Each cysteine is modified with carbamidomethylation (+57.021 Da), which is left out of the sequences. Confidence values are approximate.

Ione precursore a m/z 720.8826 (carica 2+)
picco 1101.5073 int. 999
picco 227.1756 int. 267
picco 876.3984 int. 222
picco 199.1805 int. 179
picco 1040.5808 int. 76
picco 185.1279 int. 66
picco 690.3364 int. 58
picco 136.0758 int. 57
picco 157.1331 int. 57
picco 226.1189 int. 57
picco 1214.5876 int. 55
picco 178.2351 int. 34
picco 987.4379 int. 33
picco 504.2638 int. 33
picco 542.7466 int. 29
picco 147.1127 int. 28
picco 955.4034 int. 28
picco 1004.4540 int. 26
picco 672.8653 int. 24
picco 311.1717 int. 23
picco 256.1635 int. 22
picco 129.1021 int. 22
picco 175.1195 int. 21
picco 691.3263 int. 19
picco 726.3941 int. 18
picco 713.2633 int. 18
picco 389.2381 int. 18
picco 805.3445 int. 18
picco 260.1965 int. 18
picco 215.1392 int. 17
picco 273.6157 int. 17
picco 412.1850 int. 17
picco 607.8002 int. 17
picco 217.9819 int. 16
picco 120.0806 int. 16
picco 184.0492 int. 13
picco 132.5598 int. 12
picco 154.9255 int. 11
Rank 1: LLIPQADGEDELK
Estimated probability: 99%
Next best: none in contention
Elemental formula: C63H105N15O23 | Intensity explained: 78% | Protein's organism: Trichoplusia ni | Order not shown by the fragments: A6-D7, G8-E9
Peak assignments: 1101.5073 [y10+], 227.1756 [b2+], 876.3984 [y8+], 199.1805 [a2+], 690.3364 [y6+], 226.1189 [int(PQ)], 1214.5876 [y11+], 987.4379 [y9-NH3+], 504.2638 [y4+], 542.7466 [y10-NH3++], 147.1127 [y1+], 1004.4540 [y9+], 129.1021 [y1-H2O+], 389.2381 [y3+], 260.1965 [y2+], 412.1850 [int(PQAD)], 607.8002 [y11++]

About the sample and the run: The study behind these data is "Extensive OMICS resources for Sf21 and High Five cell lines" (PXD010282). Species listed for the study: Spodoptera frugiperda and Trichoplusia ni. Experimental condition: strain: High Five; material: cells; extract: tryptic peptides, high pH reversed-phase prefractionated; method: MaxQuant Andromeda peak list, HCD FTMS. Proteins were proteolysed with trypsin. These are deconvoluted peaks, so an ion of higher charge, the precursor included, can appear at its 1+ m/z.